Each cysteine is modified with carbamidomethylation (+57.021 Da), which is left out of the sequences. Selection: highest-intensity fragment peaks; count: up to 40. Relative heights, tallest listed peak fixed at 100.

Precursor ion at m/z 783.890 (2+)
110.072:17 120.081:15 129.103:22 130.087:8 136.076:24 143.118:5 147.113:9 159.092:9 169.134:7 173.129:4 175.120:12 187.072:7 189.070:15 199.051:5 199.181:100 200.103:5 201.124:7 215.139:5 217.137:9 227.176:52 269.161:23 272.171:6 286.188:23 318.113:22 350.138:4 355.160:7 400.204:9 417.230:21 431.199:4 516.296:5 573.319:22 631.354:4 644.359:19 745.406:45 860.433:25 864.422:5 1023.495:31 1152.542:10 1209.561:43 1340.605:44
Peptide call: IIMGEYDTAGVMPR[+14.0157], likely, 65% / anything else, long shot, 35%
Fragment ions:
136.076 → Imm-Y
187.072 → GE internal
189.070 → MG internal
199.181 → a2
227.176 → b2
269.161 → y2-NH3
286.188 → y2
318.113 → MGE internal
350.138 → GEY internal
400.204 → y3-NH3
417.230 → y3
431.199 → IMGE internal
516.296 → y4
573.319 → y5
644.359 → y6
745.406 → y7
860.433 → y8
1023.495 → y9
1152.542 → y10
1209.561 → y11
1340.605 → y12

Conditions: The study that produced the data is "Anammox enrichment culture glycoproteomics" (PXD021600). Organisms in this study: Candidatus Kuenenia stuttgartensis and Candidatus Brocadia sapporoensis. Sample details: material: enrichment culture biomass. Enzymatic digestion was performed using trypsin. Precursors were fragmented using HCD; instrument: Q Exactive.